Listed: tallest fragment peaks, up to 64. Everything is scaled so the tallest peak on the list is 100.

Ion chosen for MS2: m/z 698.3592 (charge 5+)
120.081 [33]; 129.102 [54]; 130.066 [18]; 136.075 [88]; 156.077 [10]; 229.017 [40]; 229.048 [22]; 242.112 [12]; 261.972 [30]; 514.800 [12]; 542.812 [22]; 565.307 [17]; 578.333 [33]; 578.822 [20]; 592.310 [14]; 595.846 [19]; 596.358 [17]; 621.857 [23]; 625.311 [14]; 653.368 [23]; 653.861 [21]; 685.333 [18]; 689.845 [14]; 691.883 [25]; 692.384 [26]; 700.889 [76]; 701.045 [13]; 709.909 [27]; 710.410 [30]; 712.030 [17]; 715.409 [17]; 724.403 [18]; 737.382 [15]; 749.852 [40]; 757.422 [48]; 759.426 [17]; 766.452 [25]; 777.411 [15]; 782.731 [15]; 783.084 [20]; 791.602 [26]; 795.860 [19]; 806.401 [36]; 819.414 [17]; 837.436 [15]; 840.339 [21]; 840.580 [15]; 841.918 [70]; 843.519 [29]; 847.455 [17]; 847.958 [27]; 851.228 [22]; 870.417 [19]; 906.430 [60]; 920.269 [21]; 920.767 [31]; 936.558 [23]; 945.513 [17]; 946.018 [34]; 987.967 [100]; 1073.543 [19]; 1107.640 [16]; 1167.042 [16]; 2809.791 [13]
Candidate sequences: {"KGLFRAAVPSGASTGIYEALELRDN(+0.98)DKTRYMG": "very likely, 85%", "other": "long shot, 15%"}
PTMs: deamidation on N25 | Molecular formula: C152H243N43O49S | Calculated monoisotopic mass: 3486.7566 Da | Precursor error: +0.9 ppm | Share of listed intensity explained: 46% | Backbone bonds with an ion: 12 of 31 | Protein's organism: Homo sapiens | Residues the ladder does not order: K1-V8, P9-G11, T14-G15, L22-N25, D26-G32
Labelled peaks: 987.967 -> y16(2+); 136.075 -> Imm-Y; 700.889 -> b15(2+); 841.918 -> y14(2+); 906.430 -> y15(2+); 757.422 -> b16(2+); 749.852 -> y12(2+); 806.401 -> y13(2+); 120.081 -> Imm-F; 578.333 -> b12(2+); 843.519 -> b8; 692.384 -> b15-NH3(2+); 691.883 -> b15-H2O(2+); 621.857 -> b13(2+); 542.812 -> b11(2+); 870.417 -> y7; 685.333 -> y11(2+); 1167.042 -> y20(2+); 737.382 -> y6-H2O; 242.112 -> internal-PSG

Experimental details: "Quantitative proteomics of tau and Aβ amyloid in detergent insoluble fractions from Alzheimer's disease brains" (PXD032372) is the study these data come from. The material is from Homo sapiens. The sample: material: frontal cortex; clinical group: Alzheimer's disease. The digestion used Lys-N. Spectra from Orbitrap Eclipse, fragmentation method HCD.